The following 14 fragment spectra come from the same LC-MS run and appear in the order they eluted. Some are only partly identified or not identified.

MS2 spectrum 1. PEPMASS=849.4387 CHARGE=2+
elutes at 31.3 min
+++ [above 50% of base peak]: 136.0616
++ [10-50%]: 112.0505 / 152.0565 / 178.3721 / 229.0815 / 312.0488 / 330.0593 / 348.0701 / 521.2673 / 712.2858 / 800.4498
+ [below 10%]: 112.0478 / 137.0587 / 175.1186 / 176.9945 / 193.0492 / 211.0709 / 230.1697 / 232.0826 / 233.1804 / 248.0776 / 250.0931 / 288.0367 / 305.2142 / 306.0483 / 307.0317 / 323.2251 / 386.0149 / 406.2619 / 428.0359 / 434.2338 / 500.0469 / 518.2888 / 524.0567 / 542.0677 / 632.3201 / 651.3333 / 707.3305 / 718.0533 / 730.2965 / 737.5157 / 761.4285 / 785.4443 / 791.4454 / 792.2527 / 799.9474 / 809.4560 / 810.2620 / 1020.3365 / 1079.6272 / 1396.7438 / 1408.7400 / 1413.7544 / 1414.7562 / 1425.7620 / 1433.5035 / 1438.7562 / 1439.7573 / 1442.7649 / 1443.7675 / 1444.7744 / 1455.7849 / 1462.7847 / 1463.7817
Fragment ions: {"175.1186": "y1", "305.2142": "tag ion", "434.2338": "y4", "521.2673": "y5", "707.3305": "y7", "737.5157": "b1", "800.4498": "parent-98(2+)", "1079.6272": "b5-98"}
Interpretation: (+304.21)-K(+304.21)SS(+79.97)ADSTSAR
Probability correct: 0.50
Other contenders: (+304.21)-K(+304.21)S(+79.97)SADSTSAR, 0.35; none of these, 0.15

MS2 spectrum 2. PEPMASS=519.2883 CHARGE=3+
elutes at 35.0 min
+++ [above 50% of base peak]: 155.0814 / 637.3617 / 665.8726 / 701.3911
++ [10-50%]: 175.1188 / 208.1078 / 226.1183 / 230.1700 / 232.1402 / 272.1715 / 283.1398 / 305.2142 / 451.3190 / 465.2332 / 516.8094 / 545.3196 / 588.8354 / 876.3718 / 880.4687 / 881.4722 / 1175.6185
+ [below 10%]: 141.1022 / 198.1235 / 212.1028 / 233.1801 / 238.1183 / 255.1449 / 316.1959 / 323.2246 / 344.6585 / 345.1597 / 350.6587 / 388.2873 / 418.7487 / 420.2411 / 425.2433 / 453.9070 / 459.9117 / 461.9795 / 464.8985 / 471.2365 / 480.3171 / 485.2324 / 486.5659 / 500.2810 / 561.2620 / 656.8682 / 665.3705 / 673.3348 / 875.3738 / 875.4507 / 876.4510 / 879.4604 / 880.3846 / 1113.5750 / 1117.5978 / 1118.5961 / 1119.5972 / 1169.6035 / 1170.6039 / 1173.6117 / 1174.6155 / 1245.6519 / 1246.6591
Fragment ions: {"155.0814": "b2", "175.1188": "y1", "198.1235": "a3", "208.1078": "b3-18", "226.1183": "b3", "232.1402": "y2", "255.1449": "a4", "283.1398": "b4", "305.2142": "tag ion", "418.7487": "y5(2+)", "500.2810": "y13(3+)", "516.8094": "y7(2+)", "545.3196": "y8(2+)", "588.8354": "y9(2+)", "637.3617": "y10(2+)", "656.8682": "y11-18(2+)", "665.8726": "y11(2+)", "701.3911": "y12(2+)"}
Interpretation: GPAGPSGPVGK(+304.21)DGR
Probability correct: 0.99
Error: -0.5 ppm

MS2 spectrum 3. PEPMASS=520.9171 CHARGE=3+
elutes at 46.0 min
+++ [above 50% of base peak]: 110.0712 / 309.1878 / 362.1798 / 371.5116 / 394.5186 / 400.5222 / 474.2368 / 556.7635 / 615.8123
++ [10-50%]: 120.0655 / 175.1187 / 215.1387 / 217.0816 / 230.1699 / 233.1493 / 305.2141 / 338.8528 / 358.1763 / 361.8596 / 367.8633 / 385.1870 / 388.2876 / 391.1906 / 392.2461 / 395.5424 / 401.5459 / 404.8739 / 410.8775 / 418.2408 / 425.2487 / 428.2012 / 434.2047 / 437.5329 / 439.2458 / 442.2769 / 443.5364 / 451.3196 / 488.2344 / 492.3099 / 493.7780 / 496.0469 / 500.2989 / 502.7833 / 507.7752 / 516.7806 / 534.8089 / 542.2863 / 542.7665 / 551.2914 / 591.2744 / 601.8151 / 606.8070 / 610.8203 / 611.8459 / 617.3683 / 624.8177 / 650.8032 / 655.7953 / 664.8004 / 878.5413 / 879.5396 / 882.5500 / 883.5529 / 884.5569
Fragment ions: {"110.0712": "Imm-H", "120.0655": "y1", "215.1387": "y2-18", "233.1493": "y2", "305.2141": "tag ion", "309.1878": "b3-98(2+)", "358.1763": "b3(2+)", "439.2458": "b5-98(2+)", "488.2344": "b5(2+)", "507.7752": "b6-98(2+)", "551.2914": "b7-98(2+)", "556.7635": "b6(2+)", "591.2744": "b7-18(2+)", "615.8123": "b8-98(2+)", "617.3683": "b3-98", "655.7953": "b8-18(2+)", "664.8004": "b8(2+)"}
Interpretation: (+304.21)-RSS(+79.97)PYHSELT
Probability correct: 0.85
Other contenders: (+304.21)-RS(+79.97)SPYHSELT, 0.10
Error: -0.7 ppm

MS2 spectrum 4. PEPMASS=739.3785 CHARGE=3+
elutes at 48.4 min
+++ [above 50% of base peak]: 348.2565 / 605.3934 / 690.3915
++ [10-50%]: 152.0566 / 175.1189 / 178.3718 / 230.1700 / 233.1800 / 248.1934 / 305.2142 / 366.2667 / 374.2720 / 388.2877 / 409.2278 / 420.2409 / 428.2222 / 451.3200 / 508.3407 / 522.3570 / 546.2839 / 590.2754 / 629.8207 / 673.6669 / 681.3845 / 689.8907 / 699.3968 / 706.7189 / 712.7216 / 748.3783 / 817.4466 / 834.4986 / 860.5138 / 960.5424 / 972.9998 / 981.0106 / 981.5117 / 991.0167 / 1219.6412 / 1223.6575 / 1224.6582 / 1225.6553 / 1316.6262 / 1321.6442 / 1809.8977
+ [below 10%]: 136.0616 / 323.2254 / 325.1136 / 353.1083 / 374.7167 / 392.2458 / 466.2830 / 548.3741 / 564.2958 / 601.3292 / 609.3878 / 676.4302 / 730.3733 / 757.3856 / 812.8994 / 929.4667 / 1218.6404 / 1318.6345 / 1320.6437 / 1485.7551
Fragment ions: {"305.2142": "tag ion", "374.7167": "b4(2+)", "392.2458": "b1", "409.2278": "b5-98(2+)", "451.3200": "y1", "508.3407": "y2", "605.3934": "y3", "629.8207": "b9-98(2+)", "676.4302": "y4", "706.7189": "parent-98(3+)", "757.3856": "b12-98(2+)", "812.8994": "y12(2+)", "817.4466": "b5-98", "860.5138": "y6"}
Interpretation: (+304.21)-SAERS(+79.97)PSQEPSAPGK(+304.21)
Probability correct: 0.98
Error: +0.2 ppm

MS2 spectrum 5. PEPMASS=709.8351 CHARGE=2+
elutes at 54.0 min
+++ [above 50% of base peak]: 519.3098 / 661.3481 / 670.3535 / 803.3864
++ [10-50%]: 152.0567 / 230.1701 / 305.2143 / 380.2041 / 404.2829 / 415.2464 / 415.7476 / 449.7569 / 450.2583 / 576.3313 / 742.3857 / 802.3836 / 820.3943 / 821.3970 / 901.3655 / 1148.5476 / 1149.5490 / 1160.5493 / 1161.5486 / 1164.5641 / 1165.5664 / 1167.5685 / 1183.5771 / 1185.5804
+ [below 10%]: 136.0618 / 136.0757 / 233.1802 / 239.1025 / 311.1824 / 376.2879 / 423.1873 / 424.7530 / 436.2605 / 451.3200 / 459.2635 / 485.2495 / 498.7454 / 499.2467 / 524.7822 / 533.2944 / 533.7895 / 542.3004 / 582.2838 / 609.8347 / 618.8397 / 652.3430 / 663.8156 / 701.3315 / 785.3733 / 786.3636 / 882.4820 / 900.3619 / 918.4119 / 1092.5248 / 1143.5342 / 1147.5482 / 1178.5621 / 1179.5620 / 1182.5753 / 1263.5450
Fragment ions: {"136.0757": "Imm-Y", "239.1025": "y2", "305.2143": "tag ion", "311.1824": "int GPR", "376.2879": "a1", "404.2829": "b1", "415.2464": "b5(2+)", "423.1873": "y4", "449.7569": "b6-98(2+)", "498.7454": "b6(2+)", "499.2467": "b6(2+) 13C", "519.3098": "b2", "576.3313": "b3", "802.3836": "y8-98", "900.3619": "y8"}
Interpretation: (+304.21)-VDGPRS(+79.97)PSYG
Probability correct: 0.99
Error: -0.5 ppm

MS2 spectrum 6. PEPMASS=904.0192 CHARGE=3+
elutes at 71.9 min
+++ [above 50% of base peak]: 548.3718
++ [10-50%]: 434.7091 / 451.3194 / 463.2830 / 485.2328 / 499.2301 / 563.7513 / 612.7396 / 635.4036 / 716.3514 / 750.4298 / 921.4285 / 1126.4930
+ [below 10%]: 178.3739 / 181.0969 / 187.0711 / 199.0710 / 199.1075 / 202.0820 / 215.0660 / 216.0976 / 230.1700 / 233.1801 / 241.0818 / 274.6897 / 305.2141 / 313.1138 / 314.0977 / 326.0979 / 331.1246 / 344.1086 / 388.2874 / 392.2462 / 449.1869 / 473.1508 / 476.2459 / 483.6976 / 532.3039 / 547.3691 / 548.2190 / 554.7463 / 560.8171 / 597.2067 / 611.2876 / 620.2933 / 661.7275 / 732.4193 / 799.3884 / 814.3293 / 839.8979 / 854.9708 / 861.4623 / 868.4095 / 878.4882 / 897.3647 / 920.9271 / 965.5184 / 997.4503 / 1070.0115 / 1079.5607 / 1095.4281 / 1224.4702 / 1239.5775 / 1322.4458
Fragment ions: {"202.0820": "int NS", "216.0976": "int SQ", "274.6897": "y2(2+)", "305.2141": "tag ion", "313.1138": "int SQD-18", "331.1246": "int SQD", "392.2462": "b1", "451.3194": "y1", "463.2830": "b2", "532.3039": "b3-98", "548.3718": "y2", "635.4036": "y3", "732.4193": "y4-18", "750.4298": "y4", "814.3293": "b5-98", "861.4623": "y5-17", "878.4882": "y5", "965.5184": "y6", "1079.5607": "y7"}
Interpretation: (+304.21)-SAS(+79.97)S(+79.97)DT(+79.97)S(+79.97)EELNSQDSPK(+304.21)
Probability correct: 0.98
Error: -1.4 ppm

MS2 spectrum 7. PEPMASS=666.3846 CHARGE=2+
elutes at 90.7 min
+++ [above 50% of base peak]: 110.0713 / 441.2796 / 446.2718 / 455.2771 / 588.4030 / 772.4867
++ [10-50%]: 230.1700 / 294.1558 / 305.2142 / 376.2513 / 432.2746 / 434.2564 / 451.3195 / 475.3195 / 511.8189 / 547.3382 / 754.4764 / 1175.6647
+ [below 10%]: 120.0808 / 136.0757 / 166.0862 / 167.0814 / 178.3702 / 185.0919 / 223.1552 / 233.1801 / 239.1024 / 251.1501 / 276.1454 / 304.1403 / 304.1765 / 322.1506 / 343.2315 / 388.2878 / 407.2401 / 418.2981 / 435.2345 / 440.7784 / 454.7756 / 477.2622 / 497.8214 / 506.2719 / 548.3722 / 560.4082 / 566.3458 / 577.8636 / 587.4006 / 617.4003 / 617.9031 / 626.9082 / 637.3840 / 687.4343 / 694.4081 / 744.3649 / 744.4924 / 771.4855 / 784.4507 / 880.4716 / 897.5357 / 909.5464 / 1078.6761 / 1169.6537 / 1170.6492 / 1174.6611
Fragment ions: {"110.0713": "Imm-H", "136.0757": "Imm-Y", "167.0814": "int PS-18", "185.0919": "int PS", "223.1552": "int HL-28", "239.1024": "y2", "251.1501": "int HL", "304.1403": "int PSH-18", "305.2142": "tag ion", "322.1506": "int PSH", "376.2513": "b1", "435.2345": "int IPSH", "446.2718": "b6-18(2+)", "455.2771": "b6(2+)", "475.3195": "b2", "506.2719": "int PSHLA", "511.8189": "b7(2+)", "547.3382": "b8(2+)", "560.4082": "a3", "588.4030": "b3", "744.3649": "y7", "744.4924": "a5", "754.4764": "b5-18", "772.4867": "b5", "909.5464": "b6"}
Interpretation: (+304.21)-AVIPSHLAYG
Probability correct: 0.99
Error: -1.7 ppm

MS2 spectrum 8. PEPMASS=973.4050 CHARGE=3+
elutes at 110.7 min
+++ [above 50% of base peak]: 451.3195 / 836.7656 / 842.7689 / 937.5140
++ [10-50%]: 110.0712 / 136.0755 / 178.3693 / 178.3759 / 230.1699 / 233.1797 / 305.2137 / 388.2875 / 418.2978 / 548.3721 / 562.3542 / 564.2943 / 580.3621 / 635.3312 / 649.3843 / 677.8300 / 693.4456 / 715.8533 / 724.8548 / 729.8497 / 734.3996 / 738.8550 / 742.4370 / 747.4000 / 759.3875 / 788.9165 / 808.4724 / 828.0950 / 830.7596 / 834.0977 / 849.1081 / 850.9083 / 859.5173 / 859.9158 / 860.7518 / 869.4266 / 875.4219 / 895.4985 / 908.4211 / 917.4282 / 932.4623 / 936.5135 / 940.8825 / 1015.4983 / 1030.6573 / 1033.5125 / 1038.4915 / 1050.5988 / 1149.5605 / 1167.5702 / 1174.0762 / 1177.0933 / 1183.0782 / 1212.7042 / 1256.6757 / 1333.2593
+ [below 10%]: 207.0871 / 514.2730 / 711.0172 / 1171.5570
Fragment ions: {"110.0712": "Imm-H", "305.2137": "tag ion", "451.3195": "y1", "562.3542": "y2-18", "564.2943": "b3", "580.3621": "y2", "635.3312": "b4", "677.8300": "y8(2+)", "693.4456": "y3", "734.3996": "b5", "808.4724": "y4", "932.4623": "b7-98", "937.5140": "y5", "1033.5125": "b8-98", "1050.5988": "y6", "1256.6757": "y8-98"}
Interpretation: (+304.21)-GSDAVS(+79.97)ETS(+79.97)S(+79.97)VS(+79.97)HIEDLEK(+304.21)
Probability correct: 0.80
Other contenders: (+304.21)-GSDAVSET(+79.97)S(+79.97)S(+79.97)VS(+79.97)HIEDLEK(+304.21), 0.10; (+304.21)-GSDAVS(+79.97)ET(+79.97)S(+79.97)SVS(+79.97)HIEDLEK(+304.21), 0.05

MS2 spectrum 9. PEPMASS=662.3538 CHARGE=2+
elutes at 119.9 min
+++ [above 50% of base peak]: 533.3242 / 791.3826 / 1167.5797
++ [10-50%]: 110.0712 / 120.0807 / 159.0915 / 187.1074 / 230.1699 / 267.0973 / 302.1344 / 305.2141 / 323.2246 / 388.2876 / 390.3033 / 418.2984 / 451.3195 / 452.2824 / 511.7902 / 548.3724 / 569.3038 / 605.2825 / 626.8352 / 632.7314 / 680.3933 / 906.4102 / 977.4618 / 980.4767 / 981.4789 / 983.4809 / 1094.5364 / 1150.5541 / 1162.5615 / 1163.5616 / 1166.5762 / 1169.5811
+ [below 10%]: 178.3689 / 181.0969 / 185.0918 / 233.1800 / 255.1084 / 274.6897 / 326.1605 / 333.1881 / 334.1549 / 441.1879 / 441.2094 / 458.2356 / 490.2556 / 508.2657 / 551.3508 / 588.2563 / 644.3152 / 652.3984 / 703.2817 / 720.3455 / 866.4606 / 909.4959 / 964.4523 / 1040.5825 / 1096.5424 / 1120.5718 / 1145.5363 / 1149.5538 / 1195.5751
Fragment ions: {"120.0807": "Imm-F", "159.0915": "Imm-W", "187.1074": "y2", "302.1344": "y3", "305.2141": "tag ion", "390.3033": "a1", "418.2984": "b1", "441.2094": "y4-17", "458.2356": "y4", "490.2556": "int FWR", "511.7902": "b5(2+)", "533.3242": "b2", "569.3038": "b6(2+)", "605.2825": "int DFWR", "644.3152": "y5", "652.3984": "a3", "680.3933": "b3", "791.3826": "y6", "906.4102": "y7", "1120.5718": "b6-17"}
Interpretation: (+304.21)-LDFWRDPA
Probability correct: 0.99
Error: -1.0 ppm

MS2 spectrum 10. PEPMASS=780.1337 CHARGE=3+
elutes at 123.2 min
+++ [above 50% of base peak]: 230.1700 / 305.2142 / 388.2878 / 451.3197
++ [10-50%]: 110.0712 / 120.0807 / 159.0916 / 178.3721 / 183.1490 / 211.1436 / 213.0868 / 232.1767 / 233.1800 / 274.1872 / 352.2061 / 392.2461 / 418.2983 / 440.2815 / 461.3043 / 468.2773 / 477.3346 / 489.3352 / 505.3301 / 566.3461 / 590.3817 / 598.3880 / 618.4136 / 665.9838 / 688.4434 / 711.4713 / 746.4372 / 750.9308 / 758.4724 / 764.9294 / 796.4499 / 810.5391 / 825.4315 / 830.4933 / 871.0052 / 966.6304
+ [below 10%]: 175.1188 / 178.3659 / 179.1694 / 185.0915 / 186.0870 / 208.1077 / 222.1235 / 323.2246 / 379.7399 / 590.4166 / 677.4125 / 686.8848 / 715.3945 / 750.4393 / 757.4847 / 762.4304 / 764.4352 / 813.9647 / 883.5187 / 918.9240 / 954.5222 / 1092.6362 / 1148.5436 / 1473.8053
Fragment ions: {"120.0807": "Imm-F", "305.2142": "tag ion", "440.2815": "a1", "451.3197": "y1", "468.2773": "b1", "598.3880": "y2", "686.8848": "b6(2+)", "711.4713": "y3", "715.3945": "b7(2+)", "757.4847": "y8(2+)", "764.9294": "b8(2+)", "810.5391": "y4", "825.4315": "b4", "871.0052": "b10(2+)", "966.6304": "y6"}
Interpretation: (+304.21)-YQ(+0.98)LDK(+304.21)DGVVLFK(+304.21)
Probability correct: 0.95
Error: +1.2 ppm

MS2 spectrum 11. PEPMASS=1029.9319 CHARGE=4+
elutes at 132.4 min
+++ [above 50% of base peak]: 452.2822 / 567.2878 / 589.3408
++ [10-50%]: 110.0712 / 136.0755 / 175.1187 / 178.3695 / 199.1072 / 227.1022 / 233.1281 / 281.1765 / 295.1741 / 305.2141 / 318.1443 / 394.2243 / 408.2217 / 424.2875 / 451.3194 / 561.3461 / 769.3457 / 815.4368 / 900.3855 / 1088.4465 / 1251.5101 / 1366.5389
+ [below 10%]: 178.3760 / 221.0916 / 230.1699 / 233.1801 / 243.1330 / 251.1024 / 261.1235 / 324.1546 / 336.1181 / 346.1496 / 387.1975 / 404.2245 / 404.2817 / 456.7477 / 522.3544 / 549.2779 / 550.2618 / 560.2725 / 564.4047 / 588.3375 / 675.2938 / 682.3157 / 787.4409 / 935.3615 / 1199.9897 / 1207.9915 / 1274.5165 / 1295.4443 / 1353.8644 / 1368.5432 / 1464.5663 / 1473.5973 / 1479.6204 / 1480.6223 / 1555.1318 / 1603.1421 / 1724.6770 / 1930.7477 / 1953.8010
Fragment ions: {"110.0712": "Imm-H", "136.0755": "Imm-Y", "175.1187": "y1", "199.1072": "int PE-28", "221.0916": "int YG", "227.1022": "int PE", "233.1281": "int PY-28", "243.1330": "int LE", "261.1235": "int PY", "295.1741": "b2(2+)", "305.2141": "tag ion", "318.1443": "int PYG", "324.1546": "int PEP", "336.1181": "int GYD", "387.1975": "y4-17", "404.2245": "y4", "408.2217": "b4(2+)", "424.2875": "a1", "452.2822": "b1", "456.7477": "b5(2+)", "549.2779": "y5-18", "550.2618": "y5-17", "560.2725": "int PYGLE", "561.3461": "a2", "567.2878": "y5", "589.3408": "b2", "675.2938": "int PYGLED", "682.3157": "y6", "769.3457": "y7", "787.4409": "a4", "815.4368": "b4", "900.3855": "y8", "1088.4465": "y10", "1251.5101": "y11", "1366.5389": "y12", "1479.6204": "y13", "1480.6223": "y13 13C"}
Interpretation: (+304.21)-FHPEPYGLEDDQRS(+79.97)MGYDDLDYGMMSDYGTAR isolated at M+1
Probability correct: 0.75
Other contenders: (+304.21)-FHPEPYGLEDDQRSMGY(+79.97)DDLDYGMMSDYGTAR isolated at M+1, 0.05; (+304.21)-FHPEPY(+79.97)GLEDDQRSMGYDDLDYGMMSDYGTAR isolated at M+1, 0.05

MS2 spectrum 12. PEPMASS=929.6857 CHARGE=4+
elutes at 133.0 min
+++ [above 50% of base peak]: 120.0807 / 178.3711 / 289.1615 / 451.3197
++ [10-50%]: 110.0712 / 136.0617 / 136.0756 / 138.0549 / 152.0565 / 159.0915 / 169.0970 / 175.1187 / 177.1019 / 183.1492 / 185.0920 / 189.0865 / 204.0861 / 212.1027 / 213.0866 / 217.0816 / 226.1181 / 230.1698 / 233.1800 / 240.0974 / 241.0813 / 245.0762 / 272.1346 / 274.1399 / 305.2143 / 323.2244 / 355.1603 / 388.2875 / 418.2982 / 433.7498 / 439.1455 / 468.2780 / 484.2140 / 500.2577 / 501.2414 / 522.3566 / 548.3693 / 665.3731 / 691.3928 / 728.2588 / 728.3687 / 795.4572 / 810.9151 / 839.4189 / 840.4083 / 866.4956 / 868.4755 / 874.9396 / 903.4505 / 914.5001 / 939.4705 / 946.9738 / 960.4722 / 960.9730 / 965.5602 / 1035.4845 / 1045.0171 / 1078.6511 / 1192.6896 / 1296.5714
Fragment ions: {"110.0712": "Imm-H", "136.0756": "Imm-Y", "175.1187": "y1", "226.1181": "int PAG", "272.1346": "y2-17", "289.1615": "y2", "305.2143": "tag ion", "418.2982": "b1", "484.2140": "y4-17", "501.2414": "y4", "665.3731": "b9(2+)", "728.3687": "y6", "795.4572": "b4", "810.9151": "b11(2+)", "839.4189": "b12(2+)", "866.4956": "b5", "874.9396": "b13(2+)", "903.4505": "b14(2+)", "960.4722": "b15(2+)", "960.9730": "b15(2+) 13C", "965.5602": "b6", "1035.4845": "y9", "1078.6511": "b7", "1192.6896": "b8", "1296.5714": "y11"}
Interpretation: (+304.21)-IYVDAVINHMC(+57.02)GAGNPAGTSSTC(+57.02)GSYLNPN(+0.98)NR
Probability correct: 0.98
Error: -0.3 ppm

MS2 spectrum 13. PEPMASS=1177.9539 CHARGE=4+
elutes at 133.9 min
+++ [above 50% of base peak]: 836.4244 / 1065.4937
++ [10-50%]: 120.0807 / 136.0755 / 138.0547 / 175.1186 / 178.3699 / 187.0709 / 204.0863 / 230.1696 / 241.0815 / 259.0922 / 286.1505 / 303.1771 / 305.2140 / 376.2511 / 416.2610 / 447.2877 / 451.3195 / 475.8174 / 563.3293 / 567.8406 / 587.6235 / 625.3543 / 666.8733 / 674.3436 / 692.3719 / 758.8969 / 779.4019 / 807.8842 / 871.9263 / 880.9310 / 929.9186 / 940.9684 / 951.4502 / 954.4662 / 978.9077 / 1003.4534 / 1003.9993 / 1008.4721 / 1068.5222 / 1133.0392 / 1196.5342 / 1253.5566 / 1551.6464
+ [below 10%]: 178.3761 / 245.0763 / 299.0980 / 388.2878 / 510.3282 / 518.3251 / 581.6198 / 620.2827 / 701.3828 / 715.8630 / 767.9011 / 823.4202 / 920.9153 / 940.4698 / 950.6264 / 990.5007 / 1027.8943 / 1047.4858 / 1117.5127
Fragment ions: {"120.0807": "Imm-F", "175.1186": "y1", "187.0709": "int GE", "241.0815": "int EE-18", "245.0763": "int DE", "259.0922": "int EE", "286.1505": "y2-17", "303.1771": "y2", "305.2140": "tag ion", "376.2511": "b1", "416.2610": "y3", "447.2877": "b2", "475.8174": "b4(2+)", "510.3282": "b5-98(2+)", "518.3251": "b3", "563.3293": "y4", "567.8406": "b6-98(2+)", "625.3543": "b7-98(2+)", "674.3436": "b7(2+)", "692.3719": "y5", "715.8630": "b8-98(2+)", "779.4019": "y6", "836.4244": "y7", "950.6264": "b4", "951.4502": "y8", "978.9077": "b12-98(2+)", "1008.4721": "y9", "1027.8943": "b12(2+)", "1047.4858": "y10-18", "1065.4937": "y10", "1196.5342": "y11", "1253.5566": "y12", "1551.6464": "y16-98"}
Interpretation: (+304.21)-AAAK(+304.21)S(+79.97)DDT(+79.97)S(+79.97)DEDFVEEAGEEDGGS(+79.97)DGMGGDGSEFLQR
Probability correct: 0.99
Error: -1.4 ppm

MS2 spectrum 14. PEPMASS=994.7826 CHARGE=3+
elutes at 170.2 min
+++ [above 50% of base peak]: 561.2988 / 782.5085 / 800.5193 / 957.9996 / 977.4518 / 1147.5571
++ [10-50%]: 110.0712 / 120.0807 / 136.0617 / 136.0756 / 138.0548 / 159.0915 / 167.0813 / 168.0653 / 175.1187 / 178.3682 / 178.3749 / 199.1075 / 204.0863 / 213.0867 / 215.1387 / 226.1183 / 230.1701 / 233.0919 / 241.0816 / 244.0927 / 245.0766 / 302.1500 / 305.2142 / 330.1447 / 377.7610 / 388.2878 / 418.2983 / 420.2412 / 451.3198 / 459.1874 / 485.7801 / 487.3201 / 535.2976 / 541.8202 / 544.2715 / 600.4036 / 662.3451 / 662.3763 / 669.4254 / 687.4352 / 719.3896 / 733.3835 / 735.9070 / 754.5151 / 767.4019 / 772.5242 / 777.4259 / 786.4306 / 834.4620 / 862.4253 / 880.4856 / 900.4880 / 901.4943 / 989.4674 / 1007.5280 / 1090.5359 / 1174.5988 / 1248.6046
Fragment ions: {"136.0756": "Imm-Y", "175.1187": "y1", "305.2142": "tag ion", "418.2983": "b1", "487.3201": "b2-98", "544.2715": "y5-17", "561.2988": "y5", "600.4036": "b3-98", "662.3451": "y6", "687.4352": "b4-98", "733.3835": "y7", "767.4019": "b4-18", "800.5193": "b5-98", "862.4253": "y8", "880.4856": "b5-18", "977.4518": "y9", "1090.5359": "y10", "1147.5571": "y11", "1248.6046": "y12"}
Interpretation: (+304.21)-LS(+79.97)ISLPS(+79.97)YES(+79.97)LTGLDEATPTSTR
Probability correct: 0.55
Other contenders: (+304.21)-LS(+79.97)ISLPSY(+79.97)ES(+79.97)LTGLDEATPTSTR, 0.20; (+304.21)-LS(+79.97)ISLPS(+79.97)Y(+79.97)ESLTGLDEATPTSTR, 0.20

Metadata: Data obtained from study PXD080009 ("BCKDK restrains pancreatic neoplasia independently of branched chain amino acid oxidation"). The sample analysed here came from Mus musculus. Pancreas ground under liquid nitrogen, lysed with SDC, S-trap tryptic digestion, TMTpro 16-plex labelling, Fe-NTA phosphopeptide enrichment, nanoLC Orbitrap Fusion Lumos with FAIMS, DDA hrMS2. The sample: material: pancreas tissue; extract: phosphopeptide enrichment (Fe-NTA). The digestion used trypsin. The instrument in this experiment was Orbitrap Fusion Lumos; ions were fragmented by HCD.